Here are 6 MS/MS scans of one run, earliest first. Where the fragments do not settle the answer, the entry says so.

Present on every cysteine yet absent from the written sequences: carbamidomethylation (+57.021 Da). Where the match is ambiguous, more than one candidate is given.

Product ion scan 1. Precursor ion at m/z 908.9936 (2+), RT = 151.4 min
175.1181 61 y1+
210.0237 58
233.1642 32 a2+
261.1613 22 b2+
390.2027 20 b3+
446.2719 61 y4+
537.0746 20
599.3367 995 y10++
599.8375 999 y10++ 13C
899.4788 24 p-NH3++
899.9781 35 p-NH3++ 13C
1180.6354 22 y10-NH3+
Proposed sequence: FIEIDPQQRLEAVTR via the M+2 peak
Estimated probability: 0.90
Modified residues: none; Backbone bonds with an ion: 5 of 14; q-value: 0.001; Protein's organism: Pseudomonas putida; Neutral mass: 1815.973 Da (M+2 peak); Order not shown by the fragments: F1-I2, I4-D5, P6-E11, A12-T14

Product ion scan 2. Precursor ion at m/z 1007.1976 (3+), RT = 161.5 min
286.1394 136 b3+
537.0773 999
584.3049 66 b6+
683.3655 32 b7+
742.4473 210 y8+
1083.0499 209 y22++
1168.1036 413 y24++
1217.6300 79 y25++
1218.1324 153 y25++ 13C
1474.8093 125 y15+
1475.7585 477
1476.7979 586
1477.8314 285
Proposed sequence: LGDVAQVGLGGENYAVSAQFNGKPASGLAVK via the M+2 peak
Estimated probability: 0.60
Neutral mass: 3018.571 Da (M+2 peak)

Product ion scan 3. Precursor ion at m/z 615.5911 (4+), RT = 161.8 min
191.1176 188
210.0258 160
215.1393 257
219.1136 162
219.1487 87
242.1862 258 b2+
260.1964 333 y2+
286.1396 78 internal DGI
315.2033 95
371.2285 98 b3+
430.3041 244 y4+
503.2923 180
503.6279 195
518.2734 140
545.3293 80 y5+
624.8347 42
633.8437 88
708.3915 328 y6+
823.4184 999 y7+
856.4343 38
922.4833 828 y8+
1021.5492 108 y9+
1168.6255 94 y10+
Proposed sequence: LKELPNHTDKLFVVDYDGILK via the M+2 peak
Estimated probability: 0.98
Modified residues: none; Backbone bonds with an ion: 10 of 20; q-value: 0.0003; Protein's organism: Pseudomonas putida; Neutral mass: 2458.335 Da (M+2 peak); Order not shown by the fragments: L1-K2, L4-L11, G18-I19, L20-K21

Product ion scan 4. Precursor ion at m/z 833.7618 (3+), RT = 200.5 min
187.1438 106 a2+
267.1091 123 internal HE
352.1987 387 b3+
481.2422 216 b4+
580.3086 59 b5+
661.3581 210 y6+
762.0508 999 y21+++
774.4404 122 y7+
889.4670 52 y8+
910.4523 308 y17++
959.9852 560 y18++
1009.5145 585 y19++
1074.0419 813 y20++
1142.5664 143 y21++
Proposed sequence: TLHEVVSGERDALMADITASLNR via the M+1 peak
Estimated probability: 0.90
Modified residues: none; Backbone bonds with an ion: 8 of 22; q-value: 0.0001; Protein's organism: Pseudomonas putida; Neutral mass: 2498.264 Da (M+1 peak); Order not shown by the fragments: T1-L2, S7-A15, T18-R23

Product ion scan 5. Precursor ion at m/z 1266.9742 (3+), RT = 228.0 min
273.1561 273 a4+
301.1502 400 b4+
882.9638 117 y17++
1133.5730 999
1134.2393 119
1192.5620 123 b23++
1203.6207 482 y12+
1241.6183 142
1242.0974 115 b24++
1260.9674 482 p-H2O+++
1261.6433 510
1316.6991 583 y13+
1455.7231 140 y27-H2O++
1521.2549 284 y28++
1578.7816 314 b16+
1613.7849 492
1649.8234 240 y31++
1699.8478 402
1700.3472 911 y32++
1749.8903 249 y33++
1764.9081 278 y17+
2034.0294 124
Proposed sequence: GSGVVTAADIQLDHDVEIVN[Deamidated]PDHVIANLASNGALNMK
Estimated probability: 0.55
Alternatives: GSGVVTAADIQ[Deamidated]LDHDVEIVNPDHVIANLASNGALNMK (0.20); GSGVVTAADIQLDHDVEIVNPDHVIANLASNGALNMK via the M+1 peak (0.05)
Protein's organism: Pseudomonas putida; Neutral mass: 3797.901 Da

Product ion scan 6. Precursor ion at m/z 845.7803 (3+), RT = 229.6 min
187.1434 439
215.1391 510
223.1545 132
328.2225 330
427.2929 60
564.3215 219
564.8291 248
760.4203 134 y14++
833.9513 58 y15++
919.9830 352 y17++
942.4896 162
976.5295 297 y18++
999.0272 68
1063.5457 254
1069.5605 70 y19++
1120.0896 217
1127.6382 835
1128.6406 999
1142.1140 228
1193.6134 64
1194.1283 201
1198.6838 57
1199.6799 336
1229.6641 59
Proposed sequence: GPLEWLGDFPAAGWHLTAAQLRK via the M+1 peak
Estimated probability: 0.60
Neutral mass: 2534.319 Da (M+1 peak)

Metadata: Biological source: Pseudomonas putida KT2440. Recorded for this sample: strain: PaW85 (KT2440 isogenic); material: whole cells; genotype: rluA deletion; medium: M9 glucose + casamino acids; time: mid-log phase. Proteins were proteolysed with trypsin. Source instrument: LTQ Orbitrap XL.